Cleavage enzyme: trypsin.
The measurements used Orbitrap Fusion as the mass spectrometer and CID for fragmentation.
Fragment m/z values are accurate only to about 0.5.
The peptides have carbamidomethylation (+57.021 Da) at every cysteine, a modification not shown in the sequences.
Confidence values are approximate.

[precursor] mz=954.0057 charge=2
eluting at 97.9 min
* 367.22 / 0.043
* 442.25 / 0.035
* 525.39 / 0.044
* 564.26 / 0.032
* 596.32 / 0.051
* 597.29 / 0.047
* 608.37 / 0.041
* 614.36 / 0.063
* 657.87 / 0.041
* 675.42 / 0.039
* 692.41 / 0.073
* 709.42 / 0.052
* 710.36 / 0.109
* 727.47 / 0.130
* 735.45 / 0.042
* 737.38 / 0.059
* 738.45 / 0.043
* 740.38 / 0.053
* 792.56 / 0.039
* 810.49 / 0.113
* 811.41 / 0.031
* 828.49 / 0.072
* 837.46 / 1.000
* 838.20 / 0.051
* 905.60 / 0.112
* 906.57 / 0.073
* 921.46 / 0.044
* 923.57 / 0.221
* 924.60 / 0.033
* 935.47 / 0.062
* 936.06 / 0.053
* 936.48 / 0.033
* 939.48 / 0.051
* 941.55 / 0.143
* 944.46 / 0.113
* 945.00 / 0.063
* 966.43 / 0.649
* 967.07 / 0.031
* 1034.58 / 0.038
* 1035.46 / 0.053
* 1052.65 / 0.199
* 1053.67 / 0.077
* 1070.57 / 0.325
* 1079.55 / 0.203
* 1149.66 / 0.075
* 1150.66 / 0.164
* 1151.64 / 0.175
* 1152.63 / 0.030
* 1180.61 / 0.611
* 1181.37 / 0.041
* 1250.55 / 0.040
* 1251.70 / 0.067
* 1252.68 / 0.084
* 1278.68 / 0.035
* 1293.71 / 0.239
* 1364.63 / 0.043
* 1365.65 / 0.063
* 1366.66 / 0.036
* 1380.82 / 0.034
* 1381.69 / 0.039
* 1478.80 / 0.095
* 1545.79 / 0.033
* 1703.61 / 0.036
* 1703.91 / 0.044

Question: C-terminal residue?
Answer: Lysine, symbol K.

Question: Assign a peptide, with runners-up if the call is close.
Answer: TTLLNAITLEPSGGTAYGK
ID confidence: confident

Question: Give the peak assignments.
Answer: 837.46 y9, 966.43 y10, 1180.61 y12, 1070.57 b10, 1293.71 y13, 923.57 b9-H2O, 1079.55 y11, 1052.65 b10-H2O, 1150.66 b11-NH3, 941.55 b9, 727.47 b7, 810.49 b8-H2O, 710.36 b7-NH3, 1478.80 y15, 1149.66 b11-H2O, 828.49 b8, 614.36 b6, 945.00 precursor-H2O(2+), 740.38 y8, 709.42 b7-H2O, 525.39 b5-H2O, 1703.91 b17, 367.22 y3, 1364.63 y14